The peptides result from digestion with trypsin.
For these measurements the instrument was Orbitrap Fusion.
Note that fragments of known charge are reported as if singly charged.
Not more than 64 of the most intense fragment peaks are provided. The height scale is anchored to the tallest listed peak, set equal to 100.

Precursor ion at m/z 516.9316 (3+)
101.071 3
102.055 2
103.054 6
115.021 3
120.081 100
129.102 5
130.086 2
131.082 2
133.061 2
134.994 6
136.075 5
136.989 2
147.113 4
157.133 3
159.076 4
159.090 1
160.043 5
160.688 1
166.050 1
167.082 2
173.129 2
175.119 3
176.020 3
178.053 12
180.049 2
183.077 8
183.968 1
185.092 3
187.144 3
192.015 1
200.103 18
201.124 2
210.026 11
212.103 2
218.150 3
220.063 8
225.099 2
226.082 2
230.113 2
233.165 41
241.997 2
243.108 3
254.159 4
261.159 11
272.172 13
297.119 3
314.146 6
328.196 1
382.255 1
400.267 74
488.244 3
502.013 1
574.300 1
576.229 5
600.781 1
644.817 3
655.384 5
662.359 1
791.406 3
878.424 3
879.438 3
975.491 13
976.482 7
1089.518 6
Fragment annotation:
y1 +K	147.113
y3 +PR	400.267
y5 +FD	662.359
y6 +E	791.406
y7 +S	878.424
y8 +P	975.491
y8 2+	488.244
y9 +N	1089.518
y11 2+ +AQ	644.817
b2 +FL	261.159
b5 +AQN	574.300
y1-H2O	129.102
y1-NH3	130.086
y3-H2O	382.255
y10-NH3 2+	600.781
a2	233.165
internal-PS-H2O	167.082
internal-PS	185.092
internal-AQ	200.103
internal-NP	212.103
internal-QN	243.108
internal-PR	254.159
internal-AQN	314.146
internal-PSEFD	576.229
imm. Q	101.071
imm. E	102.055
imm. F	120.081
Candidate: FLAQNPSEFDPRK, secure, 99%
Elemental formula: C70H105N19O21 | Matched intensity: 69% | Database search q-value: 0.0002 | Measured neutral mass: 1547.773 Da | Residues the ladder does not order: F1-L2, A3-Q4, F9-D10, P11-R12